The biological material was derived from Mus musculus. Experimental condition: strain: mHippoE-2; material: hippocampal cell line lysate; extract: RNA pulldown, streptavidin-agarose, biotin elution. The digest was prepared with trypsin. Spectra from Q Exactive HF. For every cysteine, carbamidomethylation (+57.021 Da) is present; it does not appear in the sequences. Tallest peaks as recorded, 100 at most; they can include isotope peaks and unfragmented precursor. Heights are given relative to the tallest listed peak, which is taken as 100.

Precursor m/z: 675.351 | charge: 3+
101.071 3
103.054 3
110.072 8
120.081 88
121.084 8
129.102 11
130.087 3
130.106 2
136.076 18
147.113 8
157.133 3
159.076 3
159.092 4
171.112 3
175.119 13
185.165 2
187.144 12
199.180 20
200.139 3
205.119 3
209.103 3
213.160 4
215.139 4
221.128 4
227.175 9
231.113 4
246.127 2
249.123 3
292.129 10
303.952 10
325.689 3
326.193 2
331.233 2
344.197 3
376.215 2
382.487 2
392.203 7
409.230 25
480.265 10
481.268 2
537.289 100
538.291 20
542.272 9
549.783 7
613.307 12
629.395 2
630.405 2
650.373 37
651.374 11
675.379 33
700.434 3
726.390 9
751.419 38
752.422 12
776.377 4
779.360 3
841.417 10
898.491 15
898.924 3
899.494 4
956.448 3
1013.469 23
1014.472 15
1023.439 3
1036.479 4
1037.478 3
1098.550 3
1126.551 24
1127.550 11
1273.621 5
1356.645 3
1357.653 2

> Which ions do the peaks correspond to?
175.119 y1 | 409.230 y3 | 205.119 y3(2+) | 480.265 y4 | 537.289 y5 | 650.373 y6 | 325.689 y6(2+) | 751.419 y7 | 376.215 y7(2+) | 898.491 y8 | 292.129 b3 | 542.272 b5 | 613.307 b6 | 726.390 b7 | 841.417 b8 | 956.448 b9 | 1013.469 b10 | 1126.551 b11 | 1273.621 b12 | 392.203 y3-NH3 | 1356.645 b13-H2O | 101.071 a2 | 1098.550 a11 | 171.112 int(GL) | 187.144 int(TL-CO) | 209.103 int(HA) | 215.139 int(TL) | 221.128 int(FT-CO) | 231.113 int(FT-H2O) | 249.123 int(FT) | 110.072 immonium H | 120.081 immonium F | 136.076 immonium Y | 121.084 immonium F 13C | 326.193 y6(2+) 13C | 481.268 y4 13C | 538.291 y5 13C | 651.374 y6 13C | 752.422 y7 13C | 899.494 y8 13C | 1014.472 b10 13C | 1127.550 b11 13C | 1357.653 b13-H2O 13C

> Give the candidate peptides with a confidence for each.
  GAYIHALDN[+0.9840]GLFTLGAPHR (99%)

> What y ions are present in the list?
y1, y3, y4, y5, y6, y7 and y8.